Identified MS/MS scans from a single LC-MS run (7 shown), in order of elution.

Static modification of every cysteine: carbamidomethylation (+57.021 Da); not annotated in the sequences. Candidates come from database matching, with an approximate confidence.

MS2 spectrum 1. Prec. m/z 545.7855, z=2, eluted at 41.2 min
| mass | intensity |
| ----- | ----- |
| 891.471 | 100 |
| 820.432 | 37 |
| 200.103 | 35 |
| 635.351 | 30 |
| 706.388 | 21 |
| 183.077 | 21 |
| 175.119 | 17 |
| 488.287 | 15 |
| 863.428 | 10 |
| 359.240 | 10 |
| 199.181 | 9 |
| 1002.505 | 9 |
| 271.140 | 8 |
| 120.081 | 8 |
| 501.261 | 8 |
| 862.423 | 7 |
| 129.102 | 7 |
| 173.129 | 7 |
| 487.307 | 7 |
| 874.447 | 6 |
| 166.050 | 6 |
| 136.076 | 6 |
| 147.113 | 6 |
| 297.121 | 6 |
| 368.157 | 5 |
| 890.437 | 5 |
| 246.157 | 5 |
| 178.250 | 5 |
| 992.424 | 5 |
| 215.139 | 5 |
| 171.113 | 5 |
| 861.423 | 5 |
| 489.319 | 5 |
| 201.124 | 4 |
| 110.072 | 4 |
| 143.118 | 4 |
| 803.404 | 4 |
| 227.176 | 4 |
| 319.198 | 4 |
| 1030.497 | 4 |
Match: AQANAFELAR
Certainty: 0.99
Ion assignments:
891.47 y8
820.43 y7
200.10 b2
635.35 y5
706.39 y6
183.08 b2-17
175.12 y1
488.29 y4
359.24 y3
1002.51 y9-17
271.14 b3
120.08 immonium F
501.26 y9-18^2
874.45 y8-17
368.16 b4-17
246.16 y2
803.40 y7-17

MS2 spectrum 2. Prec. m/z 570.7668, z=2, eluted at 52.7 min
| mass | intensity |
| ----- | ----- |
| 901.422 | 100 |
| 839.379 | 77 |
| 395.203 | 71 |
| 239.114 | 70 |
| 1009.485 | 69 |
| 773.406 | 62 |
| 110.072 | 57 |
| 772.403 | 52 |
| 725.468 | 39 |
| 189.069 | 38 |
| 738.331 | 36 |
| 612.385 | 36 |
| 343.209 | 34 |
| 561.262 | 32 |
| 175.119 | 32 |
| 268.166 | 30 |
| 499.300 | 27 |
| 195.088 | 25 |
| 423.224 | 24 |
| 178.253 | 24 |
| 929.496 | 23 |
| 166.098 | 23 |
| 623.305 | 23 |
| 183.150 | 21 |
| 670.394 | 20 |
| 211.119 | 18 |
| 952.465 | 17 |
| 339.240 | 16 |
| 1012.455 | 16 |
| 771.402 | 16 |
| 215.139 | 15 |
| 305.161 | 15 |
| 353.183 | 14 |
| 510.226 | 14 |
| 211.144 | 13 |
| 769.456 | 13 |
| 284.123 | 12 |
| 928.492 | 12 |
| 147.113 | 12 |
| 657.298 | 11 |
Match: MGLTDAEFEK
Certainty: 0.99
Ion assignments:
839.38 y7
1009.49 y9
189.07 b2
738.33 y6
423.22 y3
623.31 y5
952.47 y8
147.11 y1

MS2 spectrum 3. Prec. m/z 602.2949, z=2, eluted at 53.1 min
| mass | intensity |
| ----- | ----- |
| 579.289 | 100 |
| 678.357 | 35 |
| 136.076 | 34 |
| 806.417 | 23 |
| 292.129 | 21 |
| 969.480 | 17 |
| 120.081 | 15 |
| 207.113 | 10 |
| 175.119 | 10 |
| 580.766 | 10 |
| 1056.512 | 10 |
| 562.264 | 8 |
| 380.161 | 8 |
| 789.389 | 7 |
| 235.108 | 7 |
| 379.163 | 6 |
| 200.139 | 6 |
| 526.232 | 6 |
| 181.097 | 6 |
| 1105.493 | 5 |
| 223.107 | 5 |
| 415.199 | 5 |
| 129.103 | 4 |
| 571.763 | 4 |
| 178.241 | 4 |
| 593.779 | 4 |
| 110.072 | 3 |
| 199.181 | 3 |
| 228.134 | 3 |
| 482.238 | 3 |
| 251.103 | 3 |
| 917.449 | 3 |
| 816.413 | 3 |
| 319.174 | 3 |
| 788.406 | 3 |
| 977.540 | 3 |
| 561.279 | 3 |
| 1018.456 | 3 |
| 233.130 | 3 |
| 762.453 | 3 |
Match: FSYQVPYGSR
Certainty: 0.99
Ion assignments:
579.29 y5
678.36 y6
136.08 immonium Y
806.42 y7
292.13 int. YQ
969.48 y8
120.08 immonium F
207.11 a2
175.12 y1
1056.51 y9
562.26 y5-17
380.16 b3-18
789.39 y7-17
235.11 b2
379.16 int. SYQ
200.14 int. QV-28
526.23 b4
223.11 int. SY-28
593.78 parent-17^2
228.13 int. QV
482.24 y4
251.10 int. SY
319.17 y3
788.41 y7-18
561.28 y5-18

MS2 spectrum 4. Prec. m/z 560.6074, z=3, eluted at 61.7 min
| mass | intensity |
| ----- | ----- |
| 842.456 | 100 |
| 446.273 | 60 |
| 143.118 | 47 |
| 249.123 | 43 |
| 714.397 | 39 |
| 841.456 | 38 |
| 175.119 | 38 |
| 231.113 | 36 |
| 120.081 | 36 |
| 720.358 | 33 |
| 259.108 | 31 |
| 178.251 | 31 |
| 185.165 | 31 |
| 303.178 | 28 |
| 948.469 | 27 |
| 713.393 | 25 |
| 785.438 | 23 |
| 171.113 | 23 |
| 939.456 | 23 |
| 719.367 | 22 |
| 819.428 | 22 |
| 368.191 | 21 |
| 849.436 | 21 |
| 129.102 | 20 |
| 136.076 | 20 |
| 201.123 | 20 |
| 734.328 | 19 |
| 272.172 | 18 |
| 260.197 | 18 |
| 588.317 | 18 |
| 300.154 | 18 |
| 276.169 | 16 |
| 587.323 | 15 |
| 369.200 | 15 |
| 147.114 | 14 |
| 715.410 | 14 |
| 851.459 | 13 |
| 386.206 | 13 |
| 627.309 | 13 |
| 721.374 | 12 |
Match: LVEDFHSSISFDQR
Certainty: 0.90
Ion assignments:
175.12 y1
120.08 immonium F
185.17 a2
303.18 y2
939.46 y8
734.33 y12^2

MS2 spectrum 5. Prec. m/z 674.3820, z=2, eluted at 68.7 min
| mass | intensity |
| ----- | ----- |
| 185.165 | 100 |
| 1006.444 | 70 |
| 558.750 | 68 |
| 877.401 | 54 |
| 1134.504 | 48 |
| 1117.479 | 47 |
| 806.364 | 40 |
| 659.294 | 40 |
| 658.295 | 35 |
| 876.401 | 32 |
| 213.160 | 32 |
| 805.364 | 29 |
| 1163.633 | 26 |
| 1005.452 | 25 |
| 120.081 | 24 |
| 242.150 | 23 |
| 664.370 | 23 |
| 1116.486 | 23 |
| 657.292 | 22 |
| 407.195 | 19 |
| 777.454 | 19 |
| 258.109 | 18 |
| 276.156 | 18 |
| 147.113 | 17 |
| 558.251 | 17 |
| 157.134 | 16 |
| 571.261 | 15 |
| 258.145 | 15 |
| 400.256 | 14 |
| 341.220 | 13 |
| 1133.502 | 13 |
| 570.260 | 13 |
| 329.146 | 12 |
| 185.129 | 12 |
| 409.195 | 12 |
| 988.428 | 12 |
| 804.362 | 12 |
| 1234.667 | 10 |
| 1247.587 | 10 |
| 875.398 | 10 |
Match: LAGTDLITYGPVK
Certainty: 0.99
Ion assignments:
1163.63 y11
242.15 b3
664.37 y6
777.45 y7
147.11 y1
157.13 a2
400.26 y4
185.13 b2
1234.67 y12
Probable second peptide in the scan: VLQEAFSYMEK [z=2] - b2 213.16, y2 276.16, b3 341.22, y3 407.20, y4 570.26, y5 657.29, y6 804.36, y7 875.40

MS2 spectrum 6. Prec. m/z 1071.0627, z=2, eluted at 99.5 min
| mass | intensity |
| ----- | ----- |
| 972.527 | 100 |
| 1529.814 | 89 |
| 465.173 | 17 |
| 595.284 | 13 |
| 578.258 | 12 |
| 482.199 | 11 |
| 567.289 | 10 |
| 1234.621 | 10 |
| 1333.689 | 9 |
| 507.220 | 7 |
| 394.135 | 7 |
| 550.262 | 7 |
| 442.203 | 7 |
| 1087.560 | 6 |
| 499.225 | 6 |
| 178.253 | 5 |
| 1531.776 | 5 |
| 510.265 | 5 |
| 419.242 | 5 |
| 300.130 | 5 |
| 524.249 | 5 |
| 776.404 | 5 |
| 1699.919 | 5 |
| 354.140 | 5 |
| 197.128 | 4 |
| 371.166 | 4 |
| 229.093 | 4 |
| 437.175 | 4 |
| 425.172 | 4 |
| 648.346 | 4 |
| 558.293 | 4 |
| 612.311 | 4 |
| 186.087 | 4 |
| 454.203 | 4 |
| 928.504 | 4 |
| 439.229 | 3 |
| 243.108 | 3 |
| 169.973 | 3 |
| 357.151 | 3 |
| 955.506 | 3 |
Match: AANNAGIPVVFDPVGAGATPFR
Certainty: 0.99
Ion assignments:
972.53 y10
1529.81 y15
595.28 b7-17
482.20 b6-17
1234.62 y12
1333.69 y13
442.20 b5
1087.56 y11
499.23 b6
419.24 y3
300.13 int. ANN
776.40 y8
1699.92 y17
354.14 b4-17
197.13 int. PV
371.17 b4
229.09 int. NN
648.35 y6
558.29 int. PVVFD
612.31 b7
186.09 int. AN
243.11 int. NAG
357.15 int. NNAG
955.51 y10-17

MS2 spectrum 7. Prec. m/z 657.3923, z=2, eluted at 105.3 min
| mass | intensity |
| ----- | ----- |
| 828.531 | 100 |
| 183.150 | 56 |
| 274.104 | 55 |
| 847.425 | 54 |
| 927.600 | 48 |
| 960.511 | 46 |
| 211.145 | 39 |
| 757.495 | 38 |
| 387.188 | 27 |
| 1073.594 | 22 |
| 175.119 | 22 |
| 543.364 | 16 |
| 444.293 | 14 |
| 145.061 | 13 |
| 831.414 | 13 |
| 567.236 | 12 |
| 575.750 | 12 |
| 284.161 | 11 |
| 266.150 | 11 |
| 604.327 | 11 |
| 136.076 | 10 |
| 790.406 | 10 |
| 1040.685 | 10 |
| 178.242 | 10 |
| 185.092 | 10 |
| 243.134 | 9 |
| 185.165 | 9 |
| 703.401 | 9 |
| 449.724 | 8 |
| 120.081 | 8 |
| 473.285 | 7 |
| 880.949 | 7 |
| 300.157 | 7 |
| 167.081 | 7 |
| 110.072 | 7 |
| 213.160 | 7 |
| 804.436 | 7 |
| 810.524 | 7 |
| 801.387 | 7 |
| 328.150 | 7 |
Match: SGELVATLVGLVR
Certainty: 0.99
Ion assignments:
828.53 y8
274.10 b3
927.60 y9
757.50 y7
387.19 b4
175.12 y1
543.36 y5
444.29 y4
145.06 b2
1040.69 y10
243.13 int. EL
185.17 int. LV-28
300.16 int. GEL
213.16 int. LV
810.52 y8-18

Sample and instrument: Biological source: Moorella thermoacetica ATCC 39073. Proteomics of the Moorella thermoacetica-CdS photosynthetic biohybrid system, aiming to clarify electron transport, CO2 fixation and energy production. Sample details: strain: ATCC 39073. Digestion: trypsin. Data were collected with HCD fragmentation on Orbitrap Fusion Lumos.